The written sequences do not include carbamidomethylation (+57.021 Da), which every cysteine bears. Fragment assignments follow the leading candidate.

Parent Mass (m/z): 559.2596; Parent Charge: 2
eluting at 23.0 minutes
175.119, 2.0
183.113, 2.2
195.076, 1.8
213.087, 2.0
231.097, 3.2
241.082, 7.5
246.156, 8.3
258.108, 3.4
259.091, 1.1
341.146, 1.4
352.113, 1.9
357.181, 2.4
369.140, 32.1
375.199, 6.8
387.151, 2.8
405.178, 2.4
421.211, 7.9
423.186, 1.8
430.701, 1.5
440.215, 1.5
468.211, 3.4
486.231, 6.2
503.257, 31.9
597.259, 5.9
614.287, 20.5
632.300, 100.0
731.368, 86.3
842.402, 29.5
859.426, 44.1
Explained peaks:
ion	m/z
y(1)	175.12
y(2)	246.16
y(3)	375.20
y(4)	503.26
y(5)	632.30
y(6)	731.37
y(7)	859.43
b(2)	259.09
b(3)	387.15
y(4)-NH3	486.23
y(5)-H2O	614.29
y(7)-NH3	842.40
y(7)-H2O^2	421.21
b(2)-H2O	241.08
b(3)-H2O	369.14
b(4)-H2O	468.21
a(2)	231.10
internal EQ	258.11
Ranked matches:
  EEQVEQEAR 0.99
Chemical formula: C44H72N14O20 | Mass error: -0.1 ppm | Bonds covered: 7 of 8 | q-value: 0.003 | Source protein: Myosin-11 (MYH11, P35749) | Precursor neutral mass: 1116.505 Da | Termini: one end was not made by the enzyme | Order not shown by the fragments: none

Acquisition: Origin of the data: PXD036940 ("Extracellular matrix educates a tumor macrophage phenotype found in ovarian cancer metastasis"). The sample was prepared from Homo sapiens. The sample: clinical group: ovarian cancer metastasis; extract: ECM enrichment, urea solubilization, trypsin digest. Digest: trypsin. These spectra were measured on Q Exactive.